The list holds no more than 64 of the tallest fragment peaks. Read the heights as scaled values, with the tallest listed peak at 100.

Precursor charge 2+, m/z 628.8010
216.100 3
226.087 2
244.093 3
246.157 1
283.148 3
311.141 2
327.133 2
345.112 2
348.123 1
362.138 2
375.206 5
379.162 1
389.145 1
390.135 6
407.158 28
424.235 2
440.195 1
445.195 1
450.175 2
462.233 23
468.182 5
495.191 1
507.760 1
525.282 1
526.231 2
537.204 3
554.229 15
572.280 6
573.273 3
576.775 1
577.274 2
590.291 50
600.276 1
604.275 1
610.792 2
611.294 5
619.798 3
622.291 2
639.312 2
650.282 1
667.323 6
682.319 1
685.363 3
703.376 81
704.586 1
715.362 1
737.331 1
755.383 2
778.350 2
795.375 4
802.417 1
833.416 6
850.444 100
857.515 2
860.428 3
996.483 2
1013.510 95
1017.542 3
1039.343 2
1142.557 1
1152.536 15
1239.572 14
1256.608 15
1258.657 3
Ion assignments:
  216.10 a2
  244.09 b2
  246.16 y2
  283.15 internal YF-CO
  311.14 internal YF
  375.21 y3
  379.16 a3
  389.15 b3-H2O
  390.14 b3-NH3
  407.16 b3
  462.23 y4
  526.23 a4
  537.20 b4-NH3
  554.23 b4
  572.28 y5-H2O
  573.27 y5-NH3
  590.29 y5
  619.80 precursor-H2O 2+
  650.28 b5-NH3
  685.36 y6-H2O
  703.38 y6
  778.35 b6-NH3
  795.38 b6
  833.42 y7-NH3
  850.44 y7
  996.48 y8-NH3
  1013.51 y8
  1142.56 y9
Rank 1: NEYFLQSEAR, probability 99%
Modifications: none | Theoretical neutral mass: 1255.5833 Da | Precursor error: +3.3 ppm | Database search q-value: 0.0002 | Neutral mass: 1255.587 Da | Residues whose order the peaks leave open: A9-R10

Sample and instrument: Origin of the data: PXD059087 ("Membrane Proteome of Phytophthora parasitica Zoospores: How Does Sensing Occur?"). Sample species: Phytophthora nicotianae. Experimental condition: material: zoospore flagella membrane fraction; time: zoospore stage; medium: V8 liquid medium, then 2% water agar for 7 days, zoospores released in water; extract: membrane-enriched (Mem-PER), SDS-PAGE gel band in-gel tryptic digest. For digestion, trypsin was used. What were the spectra measured on? timsTOF Pro.